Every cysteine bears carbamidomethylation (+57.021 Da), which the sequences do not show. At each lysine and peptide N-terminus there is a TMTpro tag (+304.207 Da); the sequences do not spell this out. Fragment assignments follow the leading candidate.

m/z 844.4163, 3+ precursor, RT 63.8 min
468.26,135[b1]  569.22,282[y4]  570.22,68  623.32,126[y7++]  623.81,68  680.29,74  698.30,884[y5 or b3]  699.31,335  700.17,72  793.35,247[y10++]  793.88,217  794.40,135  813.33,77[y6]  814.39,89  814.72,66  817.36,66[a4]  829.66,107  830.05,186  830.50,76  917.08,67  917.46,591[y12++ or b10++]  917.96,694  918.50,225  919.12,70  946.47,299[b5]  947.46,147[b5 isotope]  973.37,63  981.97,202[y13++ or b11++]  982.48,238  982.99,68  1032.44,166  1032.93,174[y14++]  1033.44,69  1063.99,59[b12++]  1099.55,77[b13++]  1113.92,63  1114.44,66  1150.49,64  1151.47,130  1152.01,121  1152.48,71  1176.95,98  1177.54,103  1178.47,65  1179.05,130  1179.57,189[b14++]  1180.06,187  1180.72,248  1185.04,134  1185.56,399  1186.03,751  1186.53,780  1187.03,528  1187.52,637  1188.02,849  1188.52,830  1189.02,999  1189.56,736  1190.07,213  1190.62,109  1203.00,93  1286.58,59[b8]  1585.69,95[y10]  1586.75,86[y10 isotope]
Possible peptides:
  YTEFTPNEKDEYACR (confidence 99%)
Molecular formula: C99[13C]14H169N23[15N]4O36S; Monoisotopic mass: 2530.2295 Da; Mass error: -1.0 ppm; Intensity explained: 25%; Cleavages seen: 8 of 14; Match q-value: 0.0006; Measured neutral mass: 2530.227 Da

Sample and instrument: The sample analysed here came from Macaca mulatta. Recorded for this sample: run type: fraction series; material: seminal fluid; mixed conditions: pre-THC, moderate THC, heavy THC and post-discontinuation samples plus pooled reference. Digestion of the proteins employed trypsin. Recorded on Orbitrap Fusion. Fragment tolerance: 0.5 m/z.